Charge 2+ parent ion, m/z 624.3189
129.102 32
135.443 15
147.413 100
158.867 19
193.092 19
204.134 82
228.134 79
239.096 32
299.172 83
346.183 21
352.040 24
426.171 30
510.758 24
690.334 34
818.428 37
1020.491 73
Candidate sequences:
1. LNAMKEDLEGK - 0.99
Calculated mass: 1246.6227 Da
Precursor error: +0.4 ppm
Bond coverage: 5 of 10
Protein: Structural maintenance of chromosomes protein (LOC113499145, A0A7E5W3U5)
Organism: Trichoplusia ni
Residues whose order the peaks leave open: L1-N2, E6-E9, G10-K11
What each peak is: 129.102 -> y1-H2O | 204.134 -> y2 | 228.134 -> b2 | 299.172 -> b3 | 510.758 -> y9++ | 690.334 -> y6 | 818.428 -> y7 | 1020.491 -> y9

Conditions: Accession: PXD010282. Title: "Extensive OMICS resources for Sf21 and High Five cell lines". The study covers Spodoptera frugiperda and Trichoplusia ni. Cleaved with trypsin. These are deconvoluted peaks, so an ion of higher charge, the precursor included, can appear at its 1+ m/z.